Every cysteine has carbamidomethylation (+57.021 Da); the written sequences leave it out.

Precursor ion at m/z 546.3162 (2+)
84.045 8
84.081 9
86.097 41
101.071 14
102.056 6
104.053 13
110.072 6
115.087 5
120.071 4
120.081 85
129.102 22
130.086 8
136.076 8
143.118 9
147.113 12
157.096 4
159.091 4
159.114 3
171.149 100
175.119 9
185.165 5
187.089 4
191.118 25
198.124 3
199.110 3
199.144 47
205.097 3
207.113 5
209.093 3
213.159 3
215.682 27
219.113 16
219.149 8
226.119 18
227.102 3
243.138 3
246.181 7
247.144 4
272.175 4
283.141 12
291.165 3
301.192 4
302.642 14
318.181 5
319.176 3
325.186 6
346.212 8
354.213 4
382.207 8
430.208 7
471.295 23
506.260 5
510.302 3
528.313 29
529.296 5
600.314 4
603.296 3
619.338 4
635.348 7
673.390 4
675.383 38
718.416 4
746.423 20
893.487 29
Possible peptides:
#1 VVFAFGPQVK (confidence 0.99)
Mods: none
Molecular formula: C54H82N12O12
Monoisotopic mass: 1090.6175 Da
Matched intensity: 71%
Bond coverage: 7 of 9
Precursor neutral mass: 1090.618 Da
Fragment ions:
84.045 8 imm. Q-NH3
84.081 9 imm. K-NH3
86.097 41 n/a
101.071 14 imm. Q
102.056 6 n/a
104.053 13 n/a
110.072 6 n/a
115.087 5 n/a
120.071 4 n/a
120.081 85 imm. F
129.102 22 y1-H2O
130.086 8 y1-NH3
136.076 8 n/a
143.118 9 n/a
147.113 12 y1
157.096 4 n/a
159.091 4 n/a
159.114 3 n/a
171.149 100 a2
175.119 9 n/a
185.165 5 n/a
187.089 4 n/a
191.118 25 FA-CO internal
198.124 3 PQ-CO internal
199.110 3 n/a
199.144 47 b2
205.097 3 FG internal
207.113 5 n/a
209.093 3 n/a
213.159 3 n/a
215.682 27 n/a
219.113 16 FA internal
219.149 8 VF-CO internal
226.119 18 PQ internal
227.102 3 n/a
243.138 3 n/a
246.181 7 y2
247.144 4 VF internal
272.175 4 n/a
283.141 12 GPQ internal
291.165 3 n/a
301.192 4 n/a
302.642 14 n/a
318.181 5 VFA internal
319.176 3 n/a
325.186 6 PQV internal
346.212 8 b3
354.213 4 n/a
382.207 8 GPQV internal
430.208 7 FGPQ internal
471.295 23 y4
506.260 5 n/a
510.302 3 n/a
528.313 29 y5
529.296 5 n/a
600.314 4 n/a
603.296 3 n/a
619.338 4 n/a
635.348 7 n/a
673.390 4 n/a
675.383 38 y6
718.416 4 n/a
746.423 20 y7
893.487 29 y8

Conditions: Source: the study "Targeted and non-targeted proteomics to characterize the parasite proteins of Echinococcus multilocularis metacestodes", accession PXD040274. Species sampled: Echinococcus multilocularis. Experimental condition: material: metacestode vesicle tissue; method: nanoLC C18, Q Exactive, data-dependent label-free. The proteins underwent trypsin digestion. Peptides were fragmented with HCD.